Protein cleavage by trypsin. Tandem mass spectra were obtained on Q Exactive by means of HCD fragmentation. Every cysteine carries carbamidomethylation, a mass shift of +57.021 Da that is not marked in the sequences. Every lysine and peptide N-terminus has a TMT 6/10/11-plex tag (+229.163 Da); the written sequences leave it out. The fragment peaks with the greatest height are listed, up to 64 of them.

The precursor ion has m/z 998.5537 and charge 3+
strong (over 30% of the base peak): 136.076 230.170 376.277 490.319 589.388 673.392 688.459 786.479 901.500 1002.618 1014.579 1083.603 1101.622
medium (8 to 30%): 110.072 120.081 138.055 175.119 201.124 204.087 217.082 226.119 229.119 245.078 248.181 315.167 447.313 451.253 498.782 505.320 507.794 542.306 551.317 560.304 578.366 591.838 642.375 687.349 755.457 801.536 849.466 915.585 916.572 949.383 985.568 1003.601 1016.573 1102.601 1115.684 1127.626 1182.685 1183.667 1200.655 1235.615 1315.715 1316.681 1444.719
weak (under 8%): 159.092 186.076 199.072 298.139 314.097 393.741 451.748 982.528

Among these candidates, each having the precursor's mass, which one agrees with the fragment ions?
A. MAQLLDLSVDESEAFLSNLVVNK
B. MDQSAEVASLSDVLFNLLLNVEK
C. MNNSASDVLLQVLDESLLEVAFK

Select A (MAQLLDLSVDESEAFLSNLVVNK). b and y ion matches: 15 for A, 2 for B and 1 for C.

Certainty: fairly confident, 90%
Marked peaks:
376.28 y1
490.32 y2
589.39 y3
688.46 y4
801.54 y5
915.59 y6
1002.62 y7
1115.68 y8
560.30 b3
673.39 b4
786.48 b5
901.50 b6
1014.58 b7
1101.62 b8
1315.72 b10
542.31 b3-H2O
1083.60 b8-H2O
1182.69 b9-H2O
1183.67 b9-NH3
199.07 internal-ES-H2O
201.12 internal-LS
217.08 internal-ES
229.12 internal-LD
245.08 internal-DE
315.17 internal-LSN
120.08 imm F
230.17 cleaved tag